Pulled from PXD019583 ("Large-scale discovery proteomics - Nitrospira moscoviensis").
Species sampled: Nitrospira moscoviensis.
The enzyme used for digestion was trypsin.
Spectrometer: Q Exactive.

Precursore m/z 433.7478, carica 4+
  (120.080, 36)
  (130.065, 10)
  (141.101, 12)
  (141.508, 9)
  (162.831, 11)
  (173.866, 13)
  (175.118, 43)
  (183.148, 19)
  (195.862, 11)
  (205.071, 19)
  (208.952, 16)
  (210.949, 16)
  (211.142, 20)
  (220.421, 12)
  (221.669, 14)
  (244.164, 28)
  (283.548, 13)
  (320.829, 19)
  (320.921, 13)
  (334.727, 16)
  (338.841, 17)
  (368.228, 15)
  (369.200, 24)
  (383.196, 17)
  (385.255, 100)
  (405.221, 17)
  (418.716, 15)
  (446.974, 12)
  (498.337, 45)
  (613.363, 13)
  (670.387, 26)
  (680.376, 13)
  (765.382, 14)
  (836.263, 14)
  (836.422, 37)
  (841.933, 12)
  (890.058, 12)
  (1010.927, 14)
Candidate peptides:
1. HKGEELAALLGDLPIR | fairly confident
Modifications: none | Elemental formula: C77H130N22O23 | Mass error: -3.4 ppm | Bonds covered: 7 of 15 | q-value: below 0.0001 | From protein: dITP/XTP pyrophosphatase (NITMOv2_2362, A0A0K2GDU1)
Peaks accounted for:
175.118 → y(1)
183.148 → internal LP-CO
211.142 → internal LP
368.228 → y(3)-NH3
383.196 → b(7)(2+)
385.255 → y(3)
418.716 → b(8)(2+)
498.337 → y(4)
613.363 → y(5)
670.387 → y(6)
765.382 → b(7)
836.422 → b(8)